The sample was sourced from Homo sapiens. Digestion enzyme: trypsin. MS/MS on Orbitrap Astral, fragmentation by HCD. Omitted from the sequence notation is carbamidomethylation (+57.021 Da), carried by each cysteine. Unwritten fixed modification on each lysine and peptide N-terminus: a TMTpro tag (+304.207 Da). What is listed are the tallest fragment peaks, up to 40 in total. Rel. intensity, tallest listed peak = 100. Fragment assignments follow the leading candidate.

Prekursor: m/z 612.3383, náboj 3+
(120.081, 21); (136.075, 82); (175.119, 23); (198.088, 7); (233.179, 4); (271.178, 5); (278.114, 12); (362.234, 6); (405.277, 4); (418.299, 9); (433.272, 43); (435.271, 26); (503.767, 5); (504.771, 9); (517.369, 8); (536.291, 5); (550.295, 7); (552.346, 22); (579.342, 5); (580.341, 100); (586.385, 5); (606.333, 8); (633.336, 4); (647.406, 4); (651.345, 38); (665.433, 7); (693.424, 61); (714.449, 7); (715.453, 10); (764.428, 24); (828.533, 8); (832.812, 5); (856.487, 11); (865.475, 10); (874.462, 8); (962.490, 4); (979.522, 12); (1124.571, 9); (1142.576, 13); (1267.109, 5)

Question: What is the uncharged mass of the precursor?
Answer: First m/z − 1.00728, then × 3: 1833.993 Da.

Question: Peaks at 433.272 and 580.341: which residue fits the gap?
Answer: With a residue mass of 147.068, phenylalanine (F) matches the gap of 147.069.

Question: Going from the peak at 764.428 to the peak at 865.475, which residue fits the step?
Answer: The gap amounts to 101.047; the matching residue is threonine (T) at residue mass 101.048.

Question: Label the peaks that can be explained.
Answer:
120.08 → F immonium
136.08 → Y immonium
175.12 → y1
271.18 → y2-NH3
278.11 → int(YN)
362.23 → b1
405.28 → a2
433.27 → b2
435.27 → y3
550.30 → y4
552.35 → a3
580.34 → b3
606.33 → precursor-H2O^3
633.34 → y5-H2O
651.35 → y5
665.43 → a4
693.42 → b4
764.43 → y6
856.49 → b5
865.48 → y7
962.49 → y8-NH3
979.52 → y8
1124.57 → y9-H2O
1142.58 → y9

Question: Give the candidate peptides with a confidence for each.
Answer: GAFIYNTLTDFIR
Estimated confidence: secure